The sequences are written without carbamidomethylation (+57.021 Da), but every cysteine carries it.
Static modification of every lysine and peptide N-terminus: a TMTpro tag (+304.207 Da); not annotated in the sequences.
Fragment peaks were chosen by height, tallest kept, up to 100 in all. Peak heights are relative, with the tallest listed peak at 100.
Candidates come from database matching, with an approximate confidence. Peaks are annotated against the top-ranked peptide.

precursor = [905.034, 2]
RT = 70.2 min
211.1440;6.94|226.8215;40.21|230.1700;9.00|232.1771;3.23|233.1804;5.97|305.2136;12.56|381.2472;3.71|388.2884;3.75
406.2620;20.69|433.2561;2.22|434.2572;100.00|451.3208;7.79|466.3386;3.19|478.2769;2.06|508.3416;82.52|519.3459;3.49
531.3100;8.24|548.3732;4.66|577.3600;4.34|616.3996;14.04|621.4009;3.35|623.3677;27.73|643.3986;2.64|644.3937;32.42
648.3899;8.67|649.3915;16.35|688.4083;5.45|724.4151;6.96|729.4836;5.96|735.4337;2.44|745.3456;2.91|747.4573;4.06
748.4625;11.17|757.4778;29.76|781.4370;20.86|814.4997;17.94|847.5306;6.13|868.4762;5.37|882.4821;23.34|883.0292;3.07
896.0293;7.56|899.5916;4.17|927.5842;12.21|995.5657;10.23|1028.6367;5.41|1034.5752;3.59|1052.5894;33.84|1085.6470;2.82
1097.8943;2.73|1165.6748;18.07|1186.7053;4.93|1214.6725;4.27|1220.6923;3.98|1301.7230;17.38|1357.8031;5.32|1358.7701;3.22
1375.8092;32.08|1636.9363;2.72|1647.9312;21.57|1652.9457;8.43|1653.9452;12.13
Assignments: {"451.3208": "y1+", "508.3416": "y2+", "623.3677": "y3+", "724.4151": "y4+", "781.4370": "y5+", "882.4821": "y6+", "995.5657": "y7+", "1052.5894": "y8+", "1165.6748": "y9+", "1375.8092": "y11+", "688.4083": "y11++", "434.2572": "b1+", "531.3100": "b2+", "644.3937": "b3+", "757.4778": "b4+", "814.4997": "b5+", "927.5842": "b6+", "1028.6367": "b7+", "1085.6470": "b8+", "1186.7053": "b9+", "1301.7230": "b10+", "1034.5752": "y8-H2O+", "1357.8031": "y11-H2O+", "406.2620": "a1+", "616.3996": "a3+", "729.4836": "a4+", "899.5916": "a6+", "896.0293": "precursor-H2O++", "211.1440": "int(PI)", "381.2472": "int(PIIG)", "305.2136": "whole tag"}
Matches:
1. EPIIGLTGTN[Deamidated]GK	99%
Mods: deamidation on N10; Cleavages seen: 11 of 11; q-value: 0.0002; Protein match: UDP-N-acetylmuramoylalanine--D-glutamate ligase (murD, Q6MIF8); Taxon: Bdellovibrio bacteriovorus; Precursor neutral mass: 1808.053 Da

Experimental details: The digest was prepared with trypsin. Instrument: Orbitrap Fusion Lumos.